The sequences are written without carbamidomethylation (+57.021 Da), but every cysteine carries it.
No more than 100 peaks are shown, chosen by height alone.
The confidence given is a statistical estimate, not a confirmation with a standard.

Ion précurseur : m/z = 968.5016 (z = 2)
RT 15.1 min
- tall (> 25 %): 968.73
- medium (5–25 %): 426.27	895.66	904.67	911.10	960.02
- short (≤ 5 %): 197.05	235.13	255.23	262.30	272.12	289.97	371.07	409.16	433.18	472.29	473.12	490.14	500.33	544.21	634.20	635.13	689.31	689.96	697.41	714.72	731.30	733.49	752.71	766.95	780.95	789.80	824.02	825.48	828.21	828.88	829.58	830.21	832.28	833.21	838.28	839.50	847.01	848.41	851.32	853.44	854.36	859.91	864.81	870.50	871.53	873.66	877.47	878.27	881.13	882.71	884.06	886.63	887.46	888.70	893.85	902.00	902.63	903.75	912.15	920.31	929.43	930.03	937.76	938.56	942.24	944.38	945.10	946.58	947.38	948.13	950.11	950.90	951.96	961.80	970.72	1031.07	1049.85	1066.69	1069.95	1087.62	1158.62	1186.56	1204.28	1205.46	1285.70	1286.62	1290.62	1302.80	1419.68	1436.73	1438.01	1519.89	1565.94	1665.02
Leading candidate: DRVETLRPHVVGSGGNDK
Confidence in the match: 0.99
Theoretical neutral mass: 1934.9922 Da | Explained intensity: 20% | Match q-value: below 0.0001 | From protein: Serine/threonine-protein kinase MARK2 (MARK2, Q7KZI7) | Taxon: Homo sapiens | Neutral mass: 1934.989 Da | Order taken from the database: V3-E4, T5-R7, P8-V10, G12-S13
Fragment matches: 895.66 b17²⁺, 911.10 y17²⁺, 838.28 b16²⁺, 1066.69 y11, 500.33 b4, 634.20 y7, 733.49 y8, 255.23 b2-NH3, 490.14 y5, 1285.70 b11-NH3, 272.12 b2, 1186.56 b10-NH3, 853.44 b7-NH3, 1436.73 y14, 780.95 b15²⁺, 870.50 b7, 871.53 b7+i, 854.36 b7-NH3+i, 1286.62 b11-NH3+i, 635.13 y7+i

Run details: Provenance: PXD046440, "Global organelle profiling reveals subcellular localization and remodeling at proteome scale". Species in the dataset: Homo sapiens and Human coronavirus OC43. Recorded for this sample: strain: HEK293; material: cells. Cleavage enzyme: trypsin. Instrument: Orbitrap Fusion Lumos (fragmentation by HCD). Expect fragment mass errors of up to 0.5 m/z.